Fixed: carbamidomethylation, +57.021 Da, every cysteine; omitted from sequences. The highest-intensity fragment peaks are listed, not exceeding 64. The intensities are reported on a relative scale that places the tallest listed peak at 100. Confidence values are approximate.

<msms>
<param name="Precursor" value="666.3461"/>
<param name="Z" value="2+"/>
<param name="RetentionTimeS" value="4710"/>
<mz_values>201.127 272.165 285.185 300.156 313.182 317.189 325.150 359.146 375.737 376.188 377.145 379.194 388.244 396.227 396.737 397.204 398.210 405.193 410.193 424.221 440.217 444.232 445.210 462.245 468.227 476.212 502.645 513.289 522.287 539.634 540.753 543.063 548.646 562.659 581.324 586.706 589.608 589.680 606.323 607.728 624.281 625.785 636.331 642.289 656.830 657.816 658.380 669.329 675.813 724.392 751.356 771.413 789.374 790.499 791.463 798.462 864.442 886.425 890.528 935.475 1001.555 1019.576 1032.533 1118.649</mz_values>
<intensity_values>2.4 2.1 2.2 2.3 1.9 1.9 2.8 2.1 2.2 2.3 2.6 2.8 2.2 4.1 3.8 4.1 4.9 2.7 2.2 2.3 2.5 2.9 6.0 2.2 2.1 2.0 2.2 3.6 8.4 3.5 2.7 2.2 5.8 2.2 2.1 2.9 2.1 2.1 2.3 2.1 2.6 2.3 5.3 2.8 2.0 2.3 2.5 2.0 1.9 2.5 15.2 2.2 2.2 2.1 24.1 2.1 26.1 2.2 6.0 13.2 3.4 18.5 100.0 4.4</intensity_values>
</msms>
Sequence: EGIPALDNFLDK
Reliability: 99%
Mods: none
Chemical formula: C60H94N14O20
Error: +0.6 ppm
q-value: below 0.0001
Species: Bos taurus
Fragment annotation:
522.287 y4
636.331 y5
751.356 y6
376.188 y6²⁺
864.442 y7
935.475 y8
1032.533 y9
300.156 b3
397.204 b4
581.324 b6
379.194 b4-H2O
377.145 internal-DNF

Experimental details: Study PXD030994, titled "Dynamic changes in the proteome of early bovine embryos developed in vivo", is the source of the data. Biological source: Bos taurus. Proteins were digested with trypsin. The experiment used timsTOF Pro as its mass spectrometer.